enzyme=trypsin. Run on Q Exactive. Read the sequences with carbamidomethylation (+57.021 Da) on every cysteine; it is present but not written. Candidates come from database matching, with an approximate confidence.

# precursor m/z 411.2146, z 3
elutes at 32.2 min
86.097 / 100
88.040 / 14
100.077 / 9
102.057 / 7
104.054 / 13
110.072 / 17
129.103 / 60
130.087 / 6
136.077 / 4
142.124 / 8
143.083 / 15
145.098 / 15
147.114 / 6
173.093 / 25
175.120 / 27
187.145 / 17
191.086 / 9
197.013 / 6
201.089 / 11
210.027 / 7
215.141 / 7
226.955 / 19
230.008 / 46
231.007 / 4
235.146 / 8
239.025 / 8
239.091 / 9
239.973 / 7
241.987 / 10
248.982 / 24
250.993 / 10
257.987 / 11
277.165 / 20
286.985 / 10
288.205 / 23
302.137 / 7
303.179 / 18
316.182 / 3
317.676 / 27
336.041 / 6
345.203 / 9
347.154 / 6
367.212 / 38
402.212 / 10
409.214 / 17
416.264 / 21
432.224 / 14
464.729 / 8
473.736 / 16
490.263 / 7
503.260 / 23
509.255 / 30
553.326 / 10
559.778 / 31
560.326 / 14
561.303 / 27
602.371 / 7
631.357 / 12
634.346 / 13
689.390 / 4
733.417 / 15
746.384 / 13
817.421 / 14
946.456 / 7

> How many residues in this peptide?
The peptide has 12 residues.

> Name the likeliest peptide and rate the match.
1. ITAEADKAAADR - 0.99

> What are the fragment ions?
y1 175.12; y4 432.22; y5 503.26; y6 631.36; y6^2 316.18; y7 746.38; y8 817.42; y8^2 409.21; y9 946.46; y9^2 473.74; y10^2 509.26; y11^2 559.78; b2 215.14; y9-H2O^2 464.73; a2 187.15; int. TAE 302.14; Imm-L/I 86.10; Imm-D 88.04; Imm-E 102.06